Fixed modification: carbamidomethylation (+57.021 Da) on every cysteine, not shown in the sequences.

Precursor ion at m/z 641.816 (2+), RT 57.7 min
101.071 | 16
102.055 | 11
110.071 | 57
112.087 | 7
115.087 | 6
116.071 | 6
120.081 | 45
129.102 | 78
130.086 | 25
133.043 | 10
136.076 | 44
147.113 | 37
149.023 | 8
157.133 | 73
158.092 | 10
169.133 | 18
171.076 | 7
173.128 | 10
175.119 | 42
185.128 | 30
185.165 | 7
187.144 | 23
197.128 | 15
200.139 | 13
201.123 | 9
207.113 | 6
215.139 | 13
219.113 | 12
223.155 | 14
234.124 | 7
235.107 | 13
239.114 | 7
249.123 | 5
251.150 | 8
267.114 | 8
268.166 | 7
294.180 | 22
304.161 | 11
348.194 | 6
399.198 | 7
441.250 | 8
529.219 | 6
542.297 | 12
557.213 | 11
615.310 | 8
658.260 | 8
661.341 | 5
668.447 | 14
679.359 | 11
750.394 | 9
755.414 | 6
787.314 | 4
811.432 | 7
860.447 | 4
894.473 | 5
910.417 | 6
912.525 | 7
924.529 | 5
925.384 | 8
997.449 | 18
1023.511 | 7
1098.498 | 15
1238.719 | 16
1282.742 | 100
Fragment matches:
mz,ion
110.071,imm. H
120.081,imm. F
129.102,y1-H2O
130.086,y1-NH3
133.043,imm. C(cam)
147.113,y1
157.133,a2
185.128,b2
268.166,b3-H2O
294.180,y2
441.250,y3
542.297,y4
661.341,y5-H2O
679.359,y5
750.394,y6
910.417,y7
997.449,y8
1098.498,y9
Candidates:
  ALTSCAHTFFK | 0.99
Mods: only the fixed ones; Chemical formula: C58H87N15O16S; Theoretical neutral mass: 1281.6176 Da; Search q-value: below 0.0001; Taxon: Schistosoma mansoni

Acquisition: organism=Schistosoma mansoni. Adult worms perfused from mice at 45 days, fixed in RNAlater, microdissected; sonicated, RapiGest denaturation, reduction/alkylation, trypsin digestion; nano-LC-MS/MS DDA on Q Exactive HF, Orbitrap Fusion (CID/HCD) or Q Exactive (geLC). Conditions of this sample: material: male posterior third (back end); time: adult, 45 days after mouse infection; sex: male. For digestion, trypsin was used.